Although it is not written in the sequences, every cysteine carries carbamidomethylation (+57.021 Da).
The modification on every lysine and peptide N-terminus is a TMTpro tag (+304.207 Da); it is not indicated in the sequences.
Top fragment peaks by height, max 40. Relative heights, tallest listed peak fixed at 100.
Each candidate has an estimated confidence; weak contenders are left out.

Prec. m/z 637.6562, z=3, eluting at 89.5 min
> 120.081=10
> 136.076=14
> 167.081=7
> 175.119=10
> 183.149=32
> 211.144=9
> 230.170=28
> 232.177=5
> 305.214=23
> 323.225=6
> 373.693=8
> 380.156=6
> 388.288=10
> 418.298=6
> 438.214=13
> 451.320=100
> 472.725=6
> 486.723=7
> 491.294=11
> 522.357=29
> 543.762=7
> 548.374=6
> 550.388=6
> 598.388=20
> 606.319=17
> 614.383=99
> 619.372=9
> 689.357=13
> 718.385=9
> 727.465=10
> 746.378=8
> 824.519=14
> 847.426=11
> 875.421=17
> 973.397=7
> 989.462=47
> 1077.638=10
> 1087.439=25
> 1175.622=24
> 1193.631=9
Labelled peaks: 451.320 -> y1 | 614.383 -> y2 | 727.465 -> y3 | 824.519 -> y4 | 491.294 -> b1 | 606.319 -> b2 | 973.397 -> b5 | 1087.439 -> b6 | 689.357 -> b3-H3PO4 | 746.378 -> b4-H3PO4 | 875.421 -> b5-H3PO4 | 989.462 -> b6-H3PO4 | 183.149 -> int PI-CO | 211.144 -> int PI | 136.076 -> immonium Y | 305.214 -> intact tag
Sequence: WDT(ph)GENPIYK - very high, 99%
Modified residues: phosphorylation on T3; Elemental formula: C72[13C]14H130N15[15N]4O27P; Theoretical neutral mass: 1909.9472 Da; Error: -0.2 ppm; Intensity explained: 63%; Cleavages seen: 7 of 9; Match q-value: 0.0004; Protein match: Integrin beta-1 (Itgb1, P09055); Protein's organism: Mus musculus

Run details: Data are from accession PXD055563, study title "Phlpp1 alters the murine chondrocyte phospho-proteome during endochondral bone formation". In terms of species, the sample is from Mus musculus. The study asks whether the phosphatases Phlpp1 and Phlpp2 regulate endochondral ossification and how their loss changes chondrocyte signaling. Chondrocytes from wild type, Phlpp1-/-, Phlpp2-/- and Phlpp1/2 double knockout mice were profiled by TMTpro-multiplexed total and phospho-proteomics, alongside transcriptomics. Conditions of this sample: material: chondrocytes; extract: phosphopeptide enriched (Fe-NTA); fraction: 10. Protease used: trypsin. For these measurements the instrument was Orbitrap Fusion Lumos.